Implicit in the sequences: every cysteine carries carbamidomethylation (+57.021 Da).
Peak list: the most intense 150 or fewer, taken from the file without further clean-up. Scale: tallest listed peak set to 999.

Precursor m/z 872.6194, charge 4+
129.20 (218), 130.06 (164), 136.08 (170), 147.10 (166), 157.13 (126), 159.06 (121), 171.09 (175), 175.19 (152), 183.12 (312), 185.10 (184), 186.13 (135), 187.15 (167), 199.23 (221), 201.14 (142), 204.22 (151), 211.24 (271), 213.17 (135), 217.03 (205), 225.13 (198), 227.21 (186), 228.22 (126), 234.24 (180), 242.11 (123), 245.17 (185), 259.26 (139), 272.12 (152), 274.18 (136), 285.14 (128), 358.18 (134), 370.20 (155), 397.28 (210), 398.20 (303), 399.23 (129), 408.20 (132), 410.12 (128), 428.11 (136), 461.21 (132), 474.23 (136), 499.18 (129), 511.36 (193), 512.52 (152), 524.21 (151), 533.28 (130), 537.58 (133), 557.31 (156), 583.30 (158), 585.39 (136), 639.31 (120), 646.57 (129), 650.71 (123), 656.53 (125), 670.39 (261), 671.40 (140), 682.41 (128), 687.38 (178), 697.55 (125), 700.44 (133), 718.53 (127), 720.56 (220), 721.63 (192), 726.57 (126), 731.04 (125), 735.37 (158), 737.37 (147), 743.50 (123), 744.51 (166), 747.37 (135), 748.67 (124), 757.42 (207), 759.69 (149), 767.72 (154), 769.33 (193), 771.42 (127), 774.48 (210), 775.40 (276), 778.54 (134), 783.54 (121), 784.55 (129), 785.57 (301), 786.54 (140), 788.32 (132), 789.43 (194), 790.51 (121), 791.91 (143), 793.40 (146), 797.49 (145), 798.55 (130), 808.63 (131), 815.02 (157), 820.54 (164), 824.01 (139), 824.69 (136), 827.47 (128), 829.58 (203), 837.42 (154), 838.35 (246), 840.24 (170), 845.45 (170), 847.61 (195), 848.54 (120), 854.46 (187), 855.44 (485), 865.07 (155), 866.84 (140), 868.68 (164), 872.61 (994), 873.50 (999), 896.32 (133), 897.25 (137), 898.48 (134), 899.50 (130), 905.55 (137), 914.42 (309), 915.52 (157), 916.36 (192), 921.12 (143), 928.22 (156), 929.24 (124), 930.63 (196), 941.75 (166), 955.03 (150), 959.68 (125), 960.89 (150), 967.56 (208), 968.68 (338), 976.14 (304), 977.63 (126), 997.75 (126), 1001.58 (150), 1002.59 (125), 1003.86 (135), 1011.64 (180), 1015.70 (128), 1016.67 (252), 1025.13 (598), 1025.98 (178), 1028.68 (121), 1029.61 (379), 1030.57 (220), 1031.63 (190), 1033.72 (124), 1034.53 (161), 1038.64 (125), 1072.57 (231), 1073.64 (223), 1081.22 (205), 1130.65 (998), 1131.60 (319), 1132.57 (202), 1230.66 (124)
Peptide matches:
- HSAESSTSEDNS(+79.97)PEHPYLPLVTDEDSWYSK, probability 65%
- HSAESS(+79.97)TSEDNSPEHPYLPLVTDEDSWYSK, probability 10%
- HSAES(+79.97)STSEDNSPEHPYLPLVTDEDSWYSK, probability 5%
- HSAESSTS(+79.97)EDNSPEHPYLPLVTDEDSWYSK, probability 5%
These differ only in where the modification sits.
Organism: Homo sapiens; Neutral mass: 3486.448 Da
Annotated peaks under the best match:
| m/z | ion |
|---|---|
| 234.24 | y2 |
| 397.28 | y3 |
| 583.30 | y4 |
| 670.39 | y5 |
| 785.57 | y6 |
| 914.42 | y7 |
| 1029.61 | y8 |
| 1130.65 | y9 |
| 225.13 | b2 |
| 700.44 | b7 |
| 968.68 | b17^2 |
| 1025.13 | b18^2 |
| 136.08 | imm. Y |
| 671.40 | y5 isotope |
| 786.54 | y6 isotope |
| 915.52 | y7 isotope |
| 1030.57 | y8 isotope |
| 1131.60 | y9 isotope |

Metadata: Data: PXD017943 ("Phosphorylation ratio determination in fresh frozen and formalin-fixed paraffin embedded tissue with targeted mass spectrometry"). Species sampled: Homo sapiens. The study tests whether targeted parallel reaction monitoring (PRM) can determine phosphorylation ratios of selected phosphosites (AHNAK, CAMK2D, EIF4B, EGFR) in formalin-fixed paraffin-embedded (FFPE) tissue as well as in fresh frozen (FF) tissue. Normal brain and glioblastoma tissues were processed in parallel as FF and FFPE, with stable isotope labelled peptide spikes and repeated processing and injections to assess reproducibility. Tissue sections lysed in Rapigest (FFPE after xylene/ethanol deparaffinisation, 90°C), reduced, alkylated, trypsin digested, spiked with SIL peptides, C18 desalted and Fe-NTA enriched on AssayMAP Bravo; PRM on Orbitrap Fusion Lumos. Experimental condition: material: fresh frozen brain tissue; clinical group: normal brain. Analysis was carried out on Orbitrap Fusion Lumos. Fragments were measured at unit resolution, so match them within 0.5 m/z.